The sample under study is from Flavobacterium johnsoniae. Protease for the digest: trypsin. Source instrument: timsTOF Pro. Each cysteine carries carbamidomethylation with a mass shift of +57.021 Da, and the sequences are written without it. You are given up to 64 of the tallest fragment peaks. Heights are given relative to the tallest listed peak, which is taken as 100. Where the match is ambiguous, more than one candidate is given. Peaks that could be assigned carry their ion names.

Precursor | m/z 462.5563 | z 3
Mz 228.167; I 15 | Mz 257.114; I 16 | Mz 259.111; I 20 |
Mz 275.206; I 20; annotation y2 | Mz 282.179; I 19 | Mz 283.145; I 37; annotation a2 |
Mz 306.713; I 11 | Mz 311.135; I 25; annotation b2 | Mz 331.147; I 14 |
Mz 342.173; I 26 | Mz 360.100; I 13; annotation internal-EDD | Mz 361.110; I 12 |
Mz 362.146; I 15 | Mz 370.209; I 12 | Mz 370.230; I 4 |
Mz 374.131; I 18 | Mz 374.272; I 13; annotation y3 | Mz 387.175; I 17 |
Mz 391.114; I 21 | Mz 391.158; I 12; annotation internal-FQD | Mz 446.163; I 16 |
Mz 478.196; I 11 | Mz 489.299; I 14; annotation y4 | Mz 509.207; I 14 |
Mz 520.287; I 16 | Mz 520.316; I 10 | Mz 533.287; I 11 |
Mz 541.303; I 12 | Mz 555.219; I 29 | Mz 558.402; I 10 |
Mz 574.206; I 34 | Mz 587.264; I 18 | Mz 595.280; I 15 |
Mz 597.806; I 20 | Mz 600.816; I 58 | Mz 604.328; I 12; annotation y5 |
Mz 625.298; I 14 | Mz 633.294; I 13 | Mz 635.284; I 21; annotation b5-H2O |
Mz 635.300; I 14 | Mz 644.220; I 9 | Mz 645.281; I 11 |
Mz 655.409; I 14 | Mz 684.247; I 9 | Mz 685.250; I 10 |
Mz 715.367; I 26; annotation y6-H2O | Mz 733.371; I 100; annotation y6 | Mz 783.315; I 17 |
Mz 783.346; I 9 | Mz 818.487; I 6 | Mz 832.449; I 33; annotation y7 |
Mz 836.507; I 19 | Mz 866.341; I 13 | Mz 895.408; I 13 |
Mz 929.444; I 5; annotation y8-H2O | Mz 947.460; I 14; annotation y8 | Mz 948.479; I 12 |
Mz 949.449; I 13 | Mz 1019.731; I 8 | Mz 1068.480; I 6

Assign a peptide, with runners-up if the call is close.
YFQDVEDDVKK [confident, 99%]